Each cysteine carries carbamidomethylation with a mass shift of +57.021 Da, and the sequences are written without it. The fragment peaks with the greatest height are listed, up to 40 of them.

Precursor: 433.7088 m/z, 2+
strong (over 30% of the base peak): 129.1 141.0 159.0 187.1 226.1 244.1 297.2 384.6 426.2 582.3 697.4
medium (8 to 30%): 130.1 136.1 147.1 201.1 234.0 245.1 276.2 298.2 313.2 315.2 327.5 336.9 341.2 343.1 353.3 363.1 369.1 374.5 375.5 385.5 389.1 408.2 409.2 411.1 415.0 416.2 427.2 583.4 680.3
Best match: ADGVLS[Phospho]PK
Estimated confidence: confident
Other candidates: none
Mods: phosphorylation on S6
Formula: C34H60N9O15P
Explained intensity: 55%
Bond coverage: 4 of 7
Source protein: CCR4-NOT transcriptional complex subunit CAF120 (CAF120, P53836)
Protein positions: 458-465
Organism: Saccharomyces cerevisiae
Neutral mass: 865.403 Da
Fragment matches:
- 147.1: y1
- 411.1: y3
- 680.3: y6
- 187.1: b2
- 343.1: b4
- 129.1: y1-H2O
- 313.2: y3-H3PO4
- 426.2: y4-H3PO4
- 582.3: y6-H3PO4
- 697.4: y7-H3PO4
- 159.0: a2
- 226.1: b3-H2O or y2-H2O
- 244.1: b3 or y2
- 384.6: p-H3PO4^2
- 427.2: y4-H3PO4 13C
- 583.4: y6-H3PO4 13C

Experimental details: This one is from Saccharomyces cerevisiae. For digestion, trypsin was used. Spectra from Orbitrap Fusion Lumos. The fragment scans are low resolution (about ±0.5 m/z).